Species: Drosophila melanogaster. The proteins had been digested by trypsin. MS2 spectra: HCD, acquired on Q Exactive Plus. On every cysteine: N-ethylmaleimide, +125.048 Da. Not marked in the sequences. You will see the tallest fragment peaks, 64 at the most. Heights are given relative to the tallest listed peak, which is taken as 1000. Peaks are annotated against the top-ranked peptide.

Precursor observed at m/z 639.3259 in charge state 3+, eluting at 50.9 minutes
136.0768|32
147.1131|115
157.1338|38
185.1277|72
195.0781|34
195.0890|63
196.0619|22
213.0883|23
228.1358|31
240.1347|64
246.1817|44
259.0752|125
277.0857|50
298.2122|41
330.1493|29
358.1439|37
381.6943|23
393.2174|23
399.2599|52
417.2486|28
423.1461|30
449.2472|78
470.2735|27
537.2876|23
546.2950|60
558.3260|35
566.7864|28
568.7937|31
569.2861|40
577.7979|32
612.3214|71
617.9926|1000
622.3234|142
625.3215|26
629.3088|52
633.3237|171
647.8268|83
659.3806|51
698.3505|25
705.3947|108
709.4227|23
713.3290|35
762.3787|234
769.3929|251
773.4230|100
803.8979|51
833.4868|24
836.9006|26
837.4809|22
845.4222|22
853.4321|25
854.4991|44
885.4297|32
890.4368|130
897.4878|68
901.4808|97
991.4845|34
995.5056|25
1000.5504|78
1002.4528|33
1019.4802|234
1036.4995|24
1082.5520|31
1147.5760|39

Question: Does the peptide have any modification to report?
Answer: Yes, oxidation on M13.

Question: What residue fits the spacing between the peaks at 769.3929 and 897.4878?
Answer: gap=128.0949; residue=lysine (K); residue mass=128.0950

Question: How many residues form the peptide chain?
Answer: The peptide has 15 residues.

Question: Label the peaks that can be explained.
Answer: 617.9926 p-CH4SO^3, 769.3929 y(6), 1019.4802 b(8), 762.3787 b(6), 622.3234 y(5), 890.4368 b(7), 147.1131 y(1), 705.3947 y(6)-CH4SO, 647.8268 b(10)^2, 449.2472 y(7)^2, 185.1277 b(2), 897.4878 y(7), 246.1817 y(2), 569.2861 y(9)-NH3^2, 1147.5760 b(9), 157.1338 a(2), 558.3260 y(5)-CH4SO, 991.4845 a(8), 1002.4528 b(8)-NH3, 885.4297 b(14)^2, 577.7979 y(9)^2, 136.0768 Y immonium, 568.7937 y(9)-H2O^2, 417.2486 y(7)-CH4SO^2, 470.2735 b(4), 698.3505 b(11)^2, 833.4868 y(7)-CH4SO, 381.6943 b(6)^2, 393.2174 y(3)

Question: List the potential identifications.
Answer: ALREYEQEKFTQM(+15.99)VK
Confidence: 99%
Lower-ranked matches: -

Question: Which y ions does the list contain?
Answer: y1, y2, y3, y5, y6, y7 and y9.

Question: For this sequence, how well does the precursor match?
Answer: With a calculated m/z of 639.3243, the error comes to +2.6 ppm.